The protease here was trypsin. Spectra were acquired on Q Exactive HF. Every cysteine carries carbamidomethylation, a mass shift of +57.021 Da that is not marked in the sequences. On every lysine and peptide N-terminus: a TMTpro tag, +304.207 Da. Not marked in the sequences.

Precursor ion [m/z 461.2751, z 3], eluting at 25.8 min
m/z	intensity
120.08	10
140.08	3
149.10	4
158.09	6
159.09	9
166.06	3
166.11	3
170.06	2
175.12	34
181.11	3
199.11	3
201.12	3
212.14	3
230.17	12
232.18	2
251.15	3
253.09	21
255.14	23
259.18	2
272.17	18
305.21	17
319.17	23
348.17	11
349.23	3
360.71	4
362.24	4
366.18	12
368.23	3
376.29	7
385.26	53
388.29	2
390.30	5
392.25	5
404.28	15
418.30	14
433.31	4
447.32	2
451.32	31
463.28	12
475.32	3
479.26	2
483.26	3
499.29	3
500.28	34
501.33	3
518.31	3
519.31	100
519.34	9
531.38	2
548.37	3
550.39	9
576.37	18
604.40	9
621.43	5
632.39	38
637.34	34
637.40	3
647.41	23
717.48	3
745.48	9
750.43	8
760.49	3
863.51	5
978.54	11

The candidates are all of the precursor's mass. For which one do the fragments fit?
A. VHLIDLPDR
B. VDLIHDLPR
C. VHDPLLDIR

The answer is VDLIHDLPR, option B. Number of matched b and y ions: 4 for A, 14 for B and 3 for C.

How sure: confident
Identified fragments: y1-NH3 (158.09) | y1 (175.12) | internal IH (251.15) | internal HD (253.09) | y2-NH3 (255.14) | y2 (272.17) | whole tag (305.21) | y5++ (319.17) | internal IHD (366.18) | y3-NH3 (368.23) | a1 (376.29) | y3 (385.26) | b1 (404.28) | internal DLIH (479.26) | y4-NH3 (483.26) | b6++ (499.29) | y4 (500.28) | b2 (519.31) | a3 (604.40) | b3 (632.39) | y5 (637.34) | a4 (717.48) | b4 (745.48) | y6 (750.43) | y7 (863.51) | y8 (978.54)